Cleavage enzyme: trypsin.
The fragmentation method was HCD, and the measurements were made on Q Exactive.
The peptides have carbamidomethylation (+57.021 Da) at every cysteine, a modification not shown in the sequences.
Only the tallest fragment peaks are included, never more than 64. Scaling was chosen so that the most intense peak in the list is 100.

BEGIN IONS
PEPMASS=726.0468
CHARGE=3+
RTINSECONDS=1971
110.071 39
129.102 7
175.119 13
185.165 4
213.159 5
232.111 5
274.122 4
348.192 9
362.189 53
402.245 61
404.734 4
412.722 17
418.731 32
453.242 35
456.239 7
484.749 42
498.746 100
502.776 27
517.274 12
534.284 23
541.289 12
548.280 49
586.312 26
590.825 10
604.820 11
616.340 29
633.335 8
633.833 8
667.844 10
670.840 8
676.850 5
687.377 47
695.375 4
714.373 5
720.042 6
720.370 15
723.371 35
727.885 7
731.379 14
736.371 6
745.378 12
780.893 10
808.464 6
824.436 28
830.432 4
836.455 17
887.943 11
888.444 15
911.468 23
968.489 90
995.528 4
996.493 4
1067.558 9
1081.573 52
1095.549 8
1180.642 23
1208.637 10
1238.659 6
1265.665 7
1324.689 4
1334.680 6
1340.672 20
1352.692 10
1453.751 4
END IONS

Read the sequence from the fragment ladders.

Precursor m/z = 726.0468, charge = 3+, neutral mass = 2175.119 Da.

y-ion ladder, read starting at the C-terminus, from H2O plus a proton (19.018):
y1 175.119: +156.101 = R
y? 402.245: +227.126 = a gap, perhaps A + R, or L/I + N, or Q + V
y? 517.274: +115.029 = a mass that would fit D
y? 616.340: +99.066 = V
y? 687.377: +71.037 = A
y? 824.436: +137.059 = H
y? 911.468: +87.032 = S
y? 968.489: +57.021 = G
y? 1081.573: +113.084 = L/I
y? 1180.642: +99.069 = V
y? 1340.672: +160.030 = C(+57.02)
y? 1453.751: +113.079 = L/I
End of the y ladder to MH+: 722.37 = an unresolved gap

b series | from N-terminus | start H+ (1.007):
b? 586.312: +585.305 = an unresolved gap
b? 723.371: +137.059 = H
b? 836.455: +113.084 = L/I
b? 996.493: +160.038 = C(+57.02)
b? 1095.549: +99.056 = V
b? 1208.637: +113.088 = L/I
b? 1265.665: +57.028 = G
b? 1352.692: +87.027 = S

Combined: [gap 585.305]HLCVLGSHAV[gap 115.029][gap 227.126]R. These steps give only the mass of each gap. L = Leu or Ile.

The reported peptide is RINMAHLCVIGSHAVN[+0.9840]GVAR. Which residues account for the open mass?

RINMA accounts for the 585.305 gap (calc. 585.306).
N[+0.9840] accounts for the 115.029 gap (calc. 115.027).
GVA accounts for the 227.126 gap (calc. 227.127).
Whole peptide: calculated 2175.115 Da, measured 2175.119.

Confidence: 0.99
Fragment assignments: {"H immonium": 110.07, "y1": 175.12, "VI-CO internal": 185.17, "VI internal": 213.16, "LC internal": 274.12, "b6(2+)": 362.19, "y4": 402.25, "y8(2+)": 412.72, "b7(2+)": 418.73, "y9(2+)": 456.24, "y10(2+)": 484.75, "b8(2+)": 498.75, "y5": 517.27, "y11(2+)": 541.29, "b9(2+)": 548.28, "b5": 586.31, "y12(2+)": 590.83, "b10(2+)": 604.82, "y6": 616.34, "b11(2+)": 633.34, "b11(2+) isotope": 633.83, "b12-H2O(2+)": 667.84, "y13(2+)": 670.84, "b12(2+)": 676.85, "y7": 687.38, "a6": 695.38, "precursor-H2O(3+)": 720.04, "precursor-NH3(3+)": 720.37, "b6": 723.37, "b13-H2O(2+)": 736.37, "b13(2+)": 745.38, "b14(2+)": 780.89, "a7": 808.46, "y8": 824.44, "b15(2+)": 830.43, "b7": 836.46, "b16(2+)": 887.94, "y17-NH3(2+)": 888.44, "y9": 911.47, "y10": 968.49, "b8": 996.49, "a9": 1067.56, "y11": 1081.57, "b9": 1095.55, "y12": 1180.64, "b10": 1208.64, "b11": 1265.67, "a12": 1324.69, "b12-H2O": 1334.68, "y13": 1340.67, "b12": 1352.69, "y14": 1453.75}